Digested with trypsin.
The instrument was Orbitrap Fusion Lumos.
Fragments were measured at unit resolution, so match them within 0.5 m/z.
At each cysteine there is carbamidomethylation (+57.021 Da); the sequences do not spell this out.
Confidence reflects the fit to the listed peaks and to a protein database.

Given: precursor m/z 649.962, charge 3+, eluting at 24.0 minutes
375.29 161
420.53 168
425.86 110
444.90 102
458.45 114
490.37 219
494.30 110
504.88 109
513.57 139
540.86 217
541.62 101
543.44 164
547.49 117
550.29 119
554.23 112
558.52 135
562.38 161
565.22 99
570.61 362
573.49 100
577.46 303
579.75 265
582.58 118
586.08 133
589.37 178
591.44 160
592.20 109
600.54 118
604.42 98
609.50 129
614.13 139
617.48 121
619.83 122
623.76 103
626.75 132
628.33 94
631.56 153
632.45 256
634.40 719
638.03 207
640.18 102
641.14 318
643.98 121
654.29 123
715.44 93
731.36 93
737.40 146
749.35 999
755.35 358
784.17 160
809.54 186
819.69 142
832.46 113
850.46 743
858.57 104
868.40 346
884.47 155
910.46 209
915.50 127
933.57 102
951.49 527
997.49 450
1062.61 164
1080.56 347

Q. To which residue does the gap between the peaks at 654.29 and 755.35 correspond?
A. The match is threonine (T): gap 101.06, residue mass 101.05.

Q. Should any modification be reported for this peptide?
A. The answer is no.

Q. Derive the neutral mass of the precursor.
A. 1946.864 Da, where the mass equals 3 times (m/z − 1.00728).

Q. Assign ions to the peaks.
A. y3 +VTR 375.29, y4 +D 490.37, y5 +S 577.46, y6 +G 634.40, y7 +D 749.35, y8 +T 850.46, y8^2 425.86, y9 +T 951.49, y10 +E 1080.56, b4 494.30, b5 +C 654.29, b6 +T 755.35, b7 +L 868.40, b8 +E 997.49, b10^2 +TT 600.54, y7-H2O 731.36, b6-H2O 737.40, y10^2 or b9-H2O^2 540.86

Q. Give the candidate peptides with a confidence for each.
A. IDHQCTLETTDGSDVTR
Posterior probability: 0.99

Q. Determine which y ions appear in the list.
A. y3, y4, y5, y6, y7, y8, y9 and y10.

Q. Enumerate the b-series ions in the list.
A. b4, b5, b6, b7, b8 and b10.